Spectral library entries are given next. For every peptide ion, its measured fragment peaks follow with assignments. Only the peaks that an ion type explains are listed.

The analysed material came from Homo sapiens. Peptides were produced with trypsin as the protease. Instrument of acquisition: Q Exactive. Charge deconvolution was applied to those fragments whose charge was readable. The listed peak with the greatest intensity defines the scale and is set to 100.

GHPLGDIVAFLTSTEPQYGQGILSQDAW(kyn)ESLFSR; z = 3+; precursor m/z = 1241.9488
```
175.118/8.1 y1
195.086/10.1 b2
226.118/18.4 internal PQ
262.150/11.0 y2
383.192/7.6 internal PLGD
389.181/5.9 internal PQY
409.218/13.9 y3
446.202/3.6 internal PQYG
522.303/3.4 y4
574.259/7.1 internal PQYGQ
609.333/31.4 y5
690.357/13.0 b7
738.378/12.4 y6
789.425/28.9 b8
860.459/29.5 b9
899.435/3.4 y16++
928.450/16.1 y7
999.483/26.7 y8
1007.527/35.2 b10
1076.015/3.2 b21-H2O++
1114.511/31.3 y9
1120.604/38.3 b11
1221.654/18.5 b12
1329.602/100.0 y11
1442.684/92.9 y12
1520.767/20.3 b15-H2O
1538.780/72.0 b15
1555.775/13.3 y13
1612.789/56.8 y14
1740.833/3.8 y15
1763.878/4.2 b17
1780.873/4.3 y16-NH3
1797.878/25.1 y16
1926.965/3.8 b18
1960.944/11.3 y17
2169.035/35.9 b21
2186.055/20.2 y19
```
Match probability: 90%

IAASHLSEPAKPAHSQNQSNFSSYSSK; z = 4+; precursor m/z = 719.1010
```
157.133/25.7 a2
185.127/23.1 b2
234.143/14.2 y2
297.190/6.4 internal PAK
321.175/18.1 y3
409.218/11.1 internal ASHL
480.255/6.1 b5
484.234/5.7 y4
542.612/6.7 b16+++
571.266/7.4 y5
623.311/5.7 b18+++
658.301/29.7 y6
705.871/5.6 b14++
787.346/6.8 y7-H2O
805.369/25.1 y7
809.398/25.6 b8
870.445/6.4 b17++
876.390/13.9 y16-NH3++
919.407/38.2 y8
977.496/11.2 b10
1006.443/47.8 y9
1141.026/7.5 y21++
1248.556/6.4 y11
1768.778/45.3 y16
2051.974/9.3 b20-NH3
2064.964/49.1 y19
2760.280/100.0 y26
```
Match probability: 99%